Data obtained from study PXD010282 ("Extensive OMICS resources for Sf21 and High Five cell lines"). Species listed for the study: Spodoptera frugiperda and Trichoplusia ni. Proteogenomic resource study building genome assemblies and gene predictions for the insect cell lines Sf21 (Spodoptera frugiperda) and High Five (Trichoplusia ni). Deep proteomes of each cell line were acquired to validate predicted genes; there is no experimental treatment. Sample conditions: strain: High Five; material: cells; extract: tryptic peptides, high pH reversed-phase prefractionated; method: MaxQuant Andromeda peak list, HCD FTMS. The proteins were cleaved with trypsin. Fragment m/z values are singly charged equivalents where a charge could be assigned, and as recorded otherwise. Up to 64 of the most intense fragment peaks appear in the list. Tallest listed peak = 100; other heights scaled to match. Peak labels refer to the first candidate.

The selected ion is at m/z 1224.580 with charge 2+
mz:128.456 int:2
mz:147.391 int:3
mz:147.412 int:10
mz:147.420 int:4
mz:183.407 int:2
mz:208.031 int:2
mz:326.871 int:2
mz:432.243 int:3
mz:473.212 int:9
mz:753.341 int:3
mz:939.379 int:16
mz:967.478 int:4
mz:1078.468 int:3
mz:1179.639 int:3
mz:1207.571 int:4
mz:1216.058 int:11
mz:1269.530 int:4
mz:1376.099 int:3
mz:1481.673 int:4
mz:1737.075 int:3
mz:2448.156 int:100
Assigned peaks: y6 753.341, y8 +TL 967.478, y10 +VI 1179.639, b4 473.212, b8 939.379, b11 +KSD 1269.530, b13 +VI 1481.673, prec-NH3++ 1216.058, prec 2448.156
Rank 1: RSNDYTSDKSDVITLTDENFK (confidence 90%)
Chemical formula: C103H162N28O41 | Calculated mass: 2447.1452 Da | Explained intensity: 78% | Bonds covered: 5 of 20 | Measured neutral mass: 2447.145 Da | Stretches of unproven order: R1-D4, Y5-D8, K9-D11, V12-I13, T14-L15, T16-K21